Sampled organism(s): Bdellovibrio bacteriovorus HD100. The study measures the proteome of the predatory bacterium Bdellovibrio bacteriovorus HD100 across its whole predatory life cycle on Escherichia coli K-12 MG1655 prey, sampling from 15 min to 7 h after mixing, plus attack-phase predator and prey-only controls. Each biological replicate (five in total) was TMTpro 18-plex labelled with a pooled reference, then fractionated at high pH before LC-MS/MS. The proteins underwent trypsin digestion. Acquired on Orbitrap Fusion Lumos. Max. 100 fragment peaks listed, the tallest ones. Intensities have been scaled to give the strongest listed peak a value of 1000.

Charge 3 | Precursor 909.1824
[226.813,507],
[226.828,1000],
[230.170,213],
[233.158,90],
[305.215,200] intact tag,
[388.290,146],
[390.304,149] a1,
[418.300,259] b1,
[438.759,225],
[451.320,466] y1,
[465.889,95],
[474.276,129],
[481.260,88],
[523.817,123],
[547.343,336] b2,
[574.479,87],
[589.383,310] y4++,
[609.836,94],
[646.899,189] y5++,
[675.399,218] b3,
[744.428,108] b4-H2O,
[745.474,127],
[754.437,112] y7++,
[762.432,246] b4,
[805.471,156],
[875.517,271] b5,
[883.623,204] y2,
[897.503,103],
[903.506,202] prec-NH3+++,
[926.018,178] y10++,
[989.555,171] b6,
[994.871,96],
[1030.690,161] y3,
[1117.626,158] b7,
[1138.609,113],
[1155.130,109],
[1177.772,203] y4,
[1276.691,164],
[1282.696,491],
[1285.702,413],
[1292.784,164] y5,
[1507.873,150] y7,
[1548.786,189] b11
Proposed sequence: (+304.21)-LEQSLNQTSQDFFK(+304.21)K(+304.21)
Probability correct: 99%
Formula: C104[13C]21H200N24[15N]6O36 | Theoretical neutral mass: 2724.5268 Da | Explained intensity: 50% | Bonds covered: 13 of 14 | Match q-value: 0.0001 | Measured neutral mass: 2724.525 Da | Stretches of unproven order: S9-Q10